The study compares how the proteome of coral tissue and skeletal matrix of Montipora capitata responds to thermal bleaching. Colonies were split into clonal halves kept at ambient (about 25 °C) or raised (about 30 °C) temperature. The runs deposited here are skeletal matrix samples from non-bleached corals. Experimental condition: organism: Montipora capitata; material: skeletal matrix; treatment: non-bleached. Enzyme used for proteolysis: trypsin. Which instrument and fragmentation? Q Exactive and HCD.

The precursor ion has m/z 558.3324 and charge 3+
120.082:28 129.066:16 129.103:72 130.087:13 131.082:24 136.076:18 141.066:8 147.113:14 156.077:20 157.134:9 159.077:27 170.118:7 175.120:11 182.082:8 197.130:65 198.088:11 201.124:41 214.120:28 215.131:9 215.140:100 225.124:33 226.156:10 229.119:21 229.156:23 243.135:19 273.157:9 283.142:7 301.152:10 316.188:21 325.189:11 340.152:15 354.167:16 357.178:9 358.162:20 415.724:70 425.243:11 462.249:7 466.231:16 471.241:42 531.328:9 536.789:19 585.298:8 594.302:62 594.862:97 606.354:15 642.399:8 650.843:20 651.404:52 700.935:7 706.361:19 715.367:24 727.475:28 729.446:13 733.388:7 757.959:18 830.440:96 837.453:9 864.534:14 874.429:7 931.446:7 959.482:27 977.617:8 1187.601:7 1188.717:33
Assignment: ASGGVLPNIHPELLKK [99%]
Modifications: none
Calculated monoisotopic mass: 1671.9672 Da
Precursor error: +4.9 ppm
Share of listed intensity explained: 33%
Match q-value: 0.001
Cleavage: one end was not made by the enzyme
Peak assignments: 594.862 y10^2; 129.103 y1-18; 651.404 y11^2; 1188.717 y10; 214.120 internal GGV; 727.475 y6; 159.077 b2; 131.082 a2; 757.959 y14^2; 864.534 y7; 147.113 y1; 729.446 y13^2; 130.087 y1-17; 325.189 internal LPN; 198.088 b3-18; 301.152 internal SGGV; 642.399 y11-18^2; 977.617 y8; 141.066 b2-18; 462.249 internal PNIH; 700.935 y12^2